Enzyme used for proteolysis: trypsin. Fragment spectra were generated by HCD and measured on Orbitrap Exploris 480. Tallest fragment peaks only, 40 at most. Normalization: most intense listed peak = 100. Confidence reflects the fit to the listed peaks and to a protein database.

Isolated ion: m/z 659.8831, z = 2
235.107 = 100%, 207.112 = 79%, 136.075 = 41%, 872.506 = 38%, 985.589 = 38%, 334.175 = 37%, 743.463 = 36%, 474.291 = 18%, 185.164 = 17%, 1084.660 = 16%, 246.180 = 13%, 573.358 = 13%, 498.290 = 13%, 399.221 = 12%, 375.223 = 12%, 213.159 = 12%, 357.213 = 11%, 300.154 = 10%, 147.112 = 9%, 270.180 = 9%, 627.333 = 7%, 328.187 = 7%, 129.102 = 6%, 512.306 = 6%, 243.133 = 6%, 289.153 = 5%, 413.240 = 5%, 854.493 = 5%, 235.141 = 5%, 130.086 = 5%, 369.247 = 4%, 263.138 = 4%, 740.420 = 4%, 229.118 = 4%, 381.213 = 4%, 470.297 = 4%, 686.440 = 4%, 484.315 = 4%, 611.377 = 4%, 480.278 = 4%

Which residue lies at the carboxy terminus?
K, that is, lysine.

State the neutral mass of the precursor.
1317.752 Da, obtained as 2 × (m/z − 1.00728).

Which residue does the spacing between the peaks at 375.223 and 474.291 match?
Spacing 99.068 -> valine (V), residue mass 99.068.

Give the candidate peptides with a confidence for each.
AYVLEGIVVEVK (99%)

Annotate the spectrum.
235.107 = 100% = b2+, 207.112 = 79% = a2+, 136.075 = 41% = immonium Y, 872.506 = 38% = y8+, 985.589 = 38% = y9+, 334.175 = 37% = b3+, 743.463 = 36% = y7+, 474.291 = 18% = y4+, 185.164 = 17% = int VL-CO, 1084.660 = 16% = y10+, 246.180 = 13% = y2+, 573.358 = 13% = y5+, 498.290 = 13% = ?, 399.221 = 12% = int VLEG, 375.223 = 12% = y3+, 213.159 = 12% = int VL, 357.213 = 11% = y3-H2O+, 300.154 = 10% = int LEG, 147.112 = 9% = y1+, 270.180 = 9% = int GIV, 627.333 = 7% = ?, 328.187 = 7% = int VVE, 129.102 = 6% = y1-H2O+, 512.306 = 6% = ?, 243.133 = 6% = int LE, 289.153 = 5% = ?, 413.240 = 5% = int LEGI, 854.493 = 5% = y8-H2O+, 235.141 = 5% = int YV-CO, 130.086 = 5% = y1-NH3+, 369.247 = 4% = int GIVV, 263.138 = 4% = int YV, 740.420 = 4% = ?, 229.118 = 4% = int VE, 381.213 = 4% = ?, 470.297 = 4% = ?, 686.440 = 4% = y6+, 484.315 = 4% = ?, 611.377 = 4% = ?, 480.278 = 4% = ?